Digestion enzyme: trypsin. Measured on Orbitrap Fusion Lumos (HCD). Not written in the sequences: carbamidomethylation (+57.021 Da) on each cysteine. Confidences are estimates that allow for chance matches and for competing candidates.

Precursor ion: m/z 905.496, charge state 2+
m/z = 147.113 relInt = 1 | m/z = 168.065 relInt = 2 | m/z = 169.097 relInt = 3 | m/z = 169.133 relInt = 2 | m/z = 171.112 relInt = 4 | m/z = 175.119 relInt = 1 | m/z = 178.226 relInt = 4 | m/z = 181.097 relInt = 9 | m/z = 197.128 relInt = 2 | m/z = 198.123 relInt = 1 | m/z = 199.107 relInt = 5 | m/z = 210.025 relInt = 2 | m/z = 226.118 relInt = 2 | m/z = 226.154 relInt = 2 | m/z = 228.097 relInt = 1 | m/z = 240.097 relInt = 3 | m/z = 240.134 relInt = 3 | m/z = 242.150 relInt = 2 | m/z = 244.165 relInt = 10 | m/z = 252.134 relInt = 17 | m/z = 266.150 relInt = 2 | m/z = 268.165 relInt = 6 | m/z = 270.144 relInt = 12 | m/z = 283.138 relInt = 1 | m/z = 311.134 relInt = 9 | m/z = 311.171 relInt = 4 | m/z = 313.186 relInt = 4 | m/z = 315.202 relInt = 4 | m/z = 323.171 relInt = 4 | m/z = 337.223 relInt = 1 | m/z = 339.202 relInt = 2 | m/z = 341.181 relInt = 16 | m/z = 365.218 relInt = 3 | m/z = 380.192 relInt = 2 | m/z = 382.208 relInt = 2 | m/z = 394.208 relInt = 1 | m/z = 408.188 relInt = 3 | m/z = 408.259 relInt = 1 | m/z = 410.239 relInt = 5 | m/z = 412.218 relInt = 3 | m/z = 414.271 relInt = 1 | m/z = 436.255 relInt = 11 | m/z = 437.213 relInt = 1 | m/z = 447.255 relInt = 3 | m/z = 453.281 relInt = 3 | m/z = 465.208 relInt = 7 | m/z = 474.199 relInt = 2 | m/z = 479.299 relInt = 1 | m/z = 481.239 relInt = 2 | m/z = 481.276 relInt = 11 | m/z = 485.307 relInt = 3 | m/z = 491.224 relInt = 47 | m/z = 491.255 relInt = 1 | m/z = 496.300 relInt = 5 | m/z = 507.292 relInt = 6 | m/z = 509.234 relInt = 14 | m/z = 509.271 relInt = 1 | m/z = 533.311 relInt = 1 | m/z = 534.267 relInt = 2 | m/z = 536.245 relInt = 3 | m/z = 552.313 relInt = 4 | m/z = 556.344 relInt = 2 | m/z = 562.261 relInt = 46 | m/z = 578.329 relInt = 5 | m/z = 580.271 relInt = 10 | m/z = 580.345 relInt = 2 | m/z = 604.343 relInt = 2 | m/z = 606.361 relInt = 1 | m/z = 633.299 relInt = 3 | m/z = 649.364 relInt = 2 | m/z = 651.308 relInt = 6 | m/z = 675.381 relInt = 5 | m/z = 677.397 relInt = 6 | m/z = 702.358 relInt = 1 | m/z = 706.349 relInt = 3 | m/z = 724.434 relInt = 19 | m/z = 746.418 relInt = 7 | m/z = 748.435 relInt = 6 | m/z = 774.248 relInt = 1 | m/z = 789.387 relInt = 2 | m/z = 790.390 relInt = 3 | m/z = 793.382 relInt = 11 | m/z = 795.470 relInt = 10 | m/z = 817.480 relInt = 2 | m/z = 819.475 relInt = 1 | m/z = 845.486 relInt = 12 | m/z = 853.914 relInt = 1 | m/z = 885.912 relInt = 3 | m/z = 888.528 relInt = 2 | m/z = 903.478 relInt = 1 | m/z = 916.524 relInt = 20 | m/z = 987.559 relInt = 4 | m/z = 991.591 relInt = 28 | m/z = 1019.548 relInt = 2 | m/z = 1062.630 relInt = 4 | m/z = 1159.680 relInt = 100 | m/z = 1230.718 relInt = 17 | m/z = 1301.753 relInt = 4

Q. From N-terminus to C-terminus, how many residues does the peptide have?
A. 20 amino acid residues.

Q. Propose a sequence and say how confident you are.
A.
#1 (pyro)-QQAPTAAPAPVAPAAAVAPK - 0.99

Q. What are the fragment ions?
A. {"1159.680": "y13", "491.224": "b5-H2O", "562.261": "b6-H2O", "991.591": "y11", "724.434": "y8", "252.134": "internal-APT-H2O", "1230.718": "y14", "341.181": "internal-APTA", "509.234": "b5", "270.144": "internal-APT", "436.255": "internal-PAPVA", "481.276": "internal-PAAAVA", "244.165": "y2", "795.470": "y9", "580.271": "b6", "311.134": "b3", "181.097": "internal-PT-H2O", "651.308": "b7", "268.165": "internal-APV", "507.292": "internal-PVAPAA", "496.300": "y11 2+", "410.239": "internal-PAAAV", "199.107": "internal-PT", "315.202": "y3", "313.186": "internal-AAAV", "171.112": "internal-VA", "1062.630": "y12", "311.171": "internal-AAPA", "1301.753": "y15", "408.188": "b4", "240.134": "internal-AAP", "365.218": "internal-PAPV", "240.097": "b2", "169.097": "internal-AP", "485.307": "y5", "633.299": "b7-H2O", "242.150": "internal-AAV", "481.239": "a5", "380.192": "a4", "197.128": "internal-PV", "169.133": "internal-PV-CO", "556.344": "y6", "339.202": "internal-APVA", "580.345": "y13 2+", "226.154": "y2-H2O", "266.150": "internal-PAP", "147.113": "y1", "283.138": "a3", "509.271": "internal-PTAAPA", "533.311": "internal-PAPVAP", "414.271": "y4"}

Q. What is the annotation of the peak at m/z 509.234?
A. The ion observed at m/z 509.234 is b5. It represents the first 5 residues (QQAPT), charge 1+.

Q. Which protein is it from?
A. Uncharacterized protein (A0A8W8KRY8, Magallana gigas), residues 69 to 88 (other genes whose proteins hold it: 1).

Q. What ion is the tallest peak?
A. m/z 1159.680 = y13; the last 13 residues (PAPVAPAAAVAPK), charge 1+.